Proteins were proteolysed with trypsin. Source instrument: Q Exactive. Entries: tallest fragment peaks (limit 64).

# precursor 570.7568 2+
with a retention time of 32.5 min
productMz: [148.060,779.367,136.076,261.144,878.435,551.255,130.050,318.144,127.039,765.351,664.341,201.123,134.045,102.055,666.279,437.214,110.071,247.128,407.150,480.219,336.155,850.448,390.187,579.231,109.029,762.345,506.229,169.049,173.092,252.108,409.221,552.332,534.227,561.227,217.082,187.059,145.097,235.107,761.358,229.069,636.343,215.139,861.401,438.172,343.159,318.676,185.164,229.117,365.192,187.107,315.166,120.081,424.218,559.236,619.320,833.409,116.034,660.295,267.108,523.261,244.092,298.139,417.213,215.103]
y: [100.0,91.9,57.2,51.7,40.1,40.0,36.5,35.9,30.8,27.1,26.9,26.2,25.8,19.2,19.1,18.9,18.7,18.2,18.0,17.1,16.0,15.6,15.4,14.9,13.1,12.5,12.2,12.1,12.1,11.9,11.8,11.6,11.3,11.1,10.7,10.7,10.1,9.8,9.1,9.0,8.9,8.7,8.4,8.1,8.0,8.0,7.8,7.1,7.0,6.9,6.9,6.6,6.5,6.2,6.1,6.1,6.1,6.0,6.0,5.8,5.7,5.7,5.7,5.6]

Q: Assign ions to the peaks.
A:
ion	m/z
y1 +D	134.05
y2 +I	247.13
b2 +AT	173.09
b3 +Y	336.16
y1-H2O	116.03
y2-H2O	229.12
b3-H2O	318.14
b6-H2O	561.23
b7-H2O	660.30
a2	145.10
internal-AGD	244.09
internal-AGDV	343.16
immonium Y	136.08

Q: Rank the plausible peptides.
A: ATYAGDVTDID
Conf.: high, 99%

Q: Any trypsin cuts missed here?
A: No missed sites.

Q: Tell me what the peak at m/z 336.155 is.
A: m/z 336.155 corresponds to b3, i.e. the first 3 residues (ATY), charge 1+.